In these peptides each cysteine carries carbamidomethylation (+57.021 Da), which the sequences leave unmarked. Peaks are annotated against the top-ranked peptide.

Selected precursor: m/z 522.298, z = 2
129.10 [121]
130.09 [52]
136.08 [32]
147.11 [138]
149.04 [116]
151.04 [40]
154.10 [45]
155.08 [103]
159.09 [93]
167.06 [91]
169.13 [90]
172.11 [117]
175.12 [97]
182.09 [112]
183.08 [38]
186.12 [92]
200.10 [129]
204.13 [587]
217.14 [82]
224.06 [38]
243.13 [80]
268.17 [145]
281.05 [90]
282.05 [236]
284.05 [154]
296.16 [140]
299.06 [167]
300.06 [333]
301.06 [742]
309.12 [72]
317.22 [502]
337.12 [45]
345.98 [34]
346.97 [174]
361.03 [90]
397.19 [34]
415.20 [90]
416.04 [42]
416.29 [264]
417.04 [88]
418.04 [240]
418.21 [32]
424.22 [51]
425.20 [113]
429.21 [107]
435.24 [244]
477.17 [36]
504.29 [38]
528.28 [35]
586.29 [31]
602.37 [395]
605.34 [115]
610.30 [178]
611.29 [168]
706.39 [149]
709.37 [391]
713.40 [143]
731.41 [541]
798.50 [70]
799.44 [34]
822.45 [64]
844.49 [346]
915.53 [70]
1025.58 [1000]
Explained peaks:
- y1 +K, 147.11
- y2 +G, 204.13
- y3 +I, 317.22
- y4 +V, 416.29
- y5 +W, 602.37
- y6 +E, 731.41
- y7 +I, 844.49
- y8 +A, 915.53
- b2 +QA, 200.10
- y1-H2O, 129.10
- y1-NH3, 130.09
- y2-H2O, 186.12
- y6-H2O, 713.40
- b2-H2O, 182.09
- b2-NH3, 183.08
- b3-NH3, 296.16
- b4-H2O, 424.22
- b4-NH3, 425.20
- b5-H2O, 610.30
- b6-H2O, 709.37
- b7-H2O, 822.45
- a2, 172.11
- int IE, 243.13
- int EWV-H2O, 397.19
- int EWV, 415.20
- int IEW, 429.21
- int IEWV, 528.28
- immonium W, 159.09
Best candidate: QAIEWVIGK
Certainty: 0.99
Chemical formula: C49H78N12O13
Monoisotopic mass: 1042.5811 Da
Measured neutral mass: 1042.581 Da
Order taken from the database: none

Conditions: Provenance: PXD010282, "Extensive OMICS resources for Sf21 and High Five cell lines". The study covers Spodoptera frugiperda and Trichoplusia ni. Recorded for this sample: strain: High Five; material: cells; extract: tryptic peptides, high pH reversed-phase prefractionated; method: MaxQuant Andromeda peak list, HCD FTMS. The sample was digested using trypsin. Fragment peaks have been charge-reduced to 1+ wherever their charge could be determined.